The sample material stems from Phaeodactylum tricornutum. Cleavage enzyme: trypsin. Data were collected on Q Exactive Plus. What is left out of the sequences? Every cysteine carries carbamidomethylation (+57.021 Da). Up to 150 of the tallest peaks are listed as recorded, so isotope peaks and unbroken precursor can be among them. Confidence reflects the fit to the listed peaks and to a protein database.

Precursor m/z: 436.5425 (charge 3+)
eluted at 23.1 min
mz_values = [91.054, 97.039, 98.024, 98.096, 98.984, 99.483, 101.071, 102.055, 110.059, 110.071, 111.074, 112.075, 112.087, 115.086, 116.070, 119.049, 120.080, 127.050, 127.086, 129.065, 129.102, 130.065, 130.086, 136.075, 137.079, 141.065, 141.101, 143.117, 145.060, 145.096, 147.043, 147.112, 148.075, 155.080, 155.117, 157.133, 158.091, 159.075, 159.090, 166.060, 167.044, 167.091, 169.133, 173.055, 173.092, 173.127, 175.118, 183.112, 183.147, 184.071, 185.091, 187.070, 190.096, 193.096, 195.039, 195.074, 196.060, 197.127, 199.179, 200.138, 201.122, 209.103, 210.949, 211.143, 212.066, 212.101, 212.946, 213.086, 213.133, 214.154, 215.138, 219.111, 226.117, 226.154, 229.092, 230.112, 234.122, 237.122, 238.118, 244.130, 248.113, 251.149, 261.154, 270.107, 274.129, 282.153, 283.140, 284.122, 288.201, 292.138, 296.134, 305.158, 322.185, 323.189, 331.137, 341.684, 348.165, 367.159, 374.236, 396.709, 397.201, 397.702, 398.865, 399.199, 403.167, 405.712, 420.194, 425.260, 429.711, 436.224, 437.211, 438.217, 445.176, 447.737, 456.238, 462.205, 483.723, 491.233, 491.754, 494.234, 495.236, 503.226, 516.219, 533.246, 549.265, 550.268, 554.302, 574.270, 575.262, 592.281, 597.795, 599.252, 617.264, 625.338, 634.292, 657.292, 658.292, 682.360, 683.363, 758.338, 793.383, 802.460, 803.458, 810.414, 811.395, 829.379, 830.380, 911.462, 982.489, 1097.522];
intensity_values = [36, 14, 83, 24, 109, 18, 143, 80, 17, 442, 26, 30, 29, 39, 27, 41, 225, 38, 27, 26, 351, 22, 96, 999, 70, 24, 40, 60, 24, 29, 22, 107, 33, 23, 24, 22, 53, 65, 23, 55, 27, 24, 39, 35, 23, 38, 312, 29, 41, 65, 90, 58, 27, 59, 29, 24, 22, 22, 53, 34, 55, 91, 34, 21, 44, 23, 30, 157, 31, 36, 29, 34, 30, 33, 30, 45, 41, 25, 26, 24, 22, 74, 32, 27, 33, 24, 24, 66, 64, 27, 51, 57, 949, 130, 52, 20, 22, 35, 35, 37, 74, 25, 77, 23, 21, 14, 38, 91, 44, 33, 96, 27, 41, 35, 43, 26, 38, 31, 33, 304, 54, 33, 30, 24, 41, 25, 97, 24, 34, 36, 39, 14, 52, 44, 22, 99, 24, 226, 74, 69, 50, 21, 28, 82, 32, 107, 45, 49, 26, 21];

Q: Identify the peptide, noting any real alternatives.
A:
1. NNIHATYGDFR - 99%

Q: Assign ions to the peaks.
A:
  136.075 imm Y
  322.185 y2
  110.071 imm H
  175.118 y1
  494.234 y4
  120.080 imm F
  323.189 y2 iso1
  829.379 y7
  657.292 y5
  209.103 int HA
  251.149 int IH
  137.079 imm Y iso1
  758.338 y6
  305.158 y2-NH3
  495.236 y4 iso1
  158.091 y1-NH3
  830.380 y7 iso1
  212.066 b2-NH3
  483.723 y8++
  173.055 int GD
  219.111 y3++
  229.092 b2
  112.087 imm R-NH3
  145.096 int AT-CO
  111.074 imm H iso1
  462.205 b4-NH3
  533.246 b5-NH3
  658.292 y5 iso1
  145.060 int GD-CO
  173.092 int AT
  155.080 int AT-H2O
  634.292 b6-NH3
Likely co-fragmented peptide: LPDATQGAEHLR [z=3] - b2 211.143, y2 288.201, y3 425.260, y4 554.302, y5 625.338, y6 682.360, y7 810.414, y8 911.462, y10 1097.522